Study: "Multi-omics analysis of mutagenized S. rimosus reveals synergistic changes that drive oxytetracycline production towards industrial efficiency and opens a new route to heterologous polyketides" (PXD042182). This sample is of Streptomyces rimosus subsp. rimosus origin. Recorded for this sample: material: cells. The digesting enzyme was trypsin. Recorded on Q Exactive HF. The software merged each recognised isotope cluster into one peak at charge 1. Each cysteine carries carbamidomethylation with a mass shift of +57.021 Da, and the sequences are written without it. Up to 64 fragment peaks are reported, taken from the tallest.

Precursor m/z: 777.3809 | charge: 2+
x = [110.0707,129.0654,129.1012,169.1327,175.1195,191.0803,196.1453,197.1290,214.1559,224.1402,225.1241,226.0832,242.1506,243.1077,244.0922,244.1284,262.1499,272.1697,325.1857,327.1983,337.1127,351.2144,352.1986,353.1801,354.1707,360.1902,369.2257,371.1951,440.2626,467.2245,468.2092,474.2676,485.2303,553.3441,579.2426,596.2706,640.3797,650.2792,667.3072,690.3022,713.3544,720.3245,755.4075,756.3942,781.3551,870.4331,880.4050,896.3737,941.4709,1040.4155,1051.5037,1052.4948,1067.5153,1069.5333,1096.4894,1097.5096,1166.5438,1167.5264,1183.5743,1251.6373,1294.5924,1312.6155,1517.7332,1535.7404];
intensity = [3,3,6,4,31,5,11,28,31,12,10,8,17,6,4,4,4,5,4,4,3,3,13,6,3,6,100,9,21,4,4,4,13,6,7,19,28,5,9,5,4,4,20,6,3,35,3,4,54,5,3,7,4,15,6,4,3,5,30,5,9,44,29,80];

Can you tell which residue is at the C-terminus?
Arginine (R)

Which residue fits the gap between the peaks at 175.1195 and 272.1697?
The observed gap, 97.0502, agrees with the residue mass of proline (P), 97.0528.

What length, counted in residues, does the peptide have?
It contains 14 residues.

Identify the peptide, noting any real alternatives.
{"QLENQADDSLAPPR": "high, 99%"}

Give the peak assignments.
175.1195 (y1), 214.1559 (a2), 224.1402 (b2-18), 225.1241 (b2-17), 226.0832 (internal EN-18), 242.1506 (b2), 243.1077 (internal NQ), 244.0922 (internal EN), 272.1697 (y2), 351.2144 (y3-18), 352.1986 (y3-17), 353.1801 (b3-18), 354.1707 (b3-17), 369.2257 (y3), 371.1951 (b3), 440.2626 (y4), 467.2245 (b4-18), 468.2092 (b4-17), 553.3441 (y5), 596.2706 (b5-17), 640.3797 (y6), 667.3072 (b6-17), 713.3544 (y13(2+)), 755.4075 (y7), 781.3551 (b7-18), 870.4331 (y8), 896.3737 (b8-18), 941.4709 (y9), 1052.4948 (y10-17), 1069.5333 (y10), 1096.4894 (b10-18), 1166.5438 (y11-17), 1167.5264 (b11-18), 1183.5743 (y11), 1312.6155 (y12)

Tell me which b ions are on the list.
b2 and b3.

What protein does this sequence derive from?
Cell wall synthesis protein Wag31 (SRIMR7_30660, A0ABY3ZAR3), residues 274 to 287.

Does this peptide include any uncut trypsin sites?
No, none.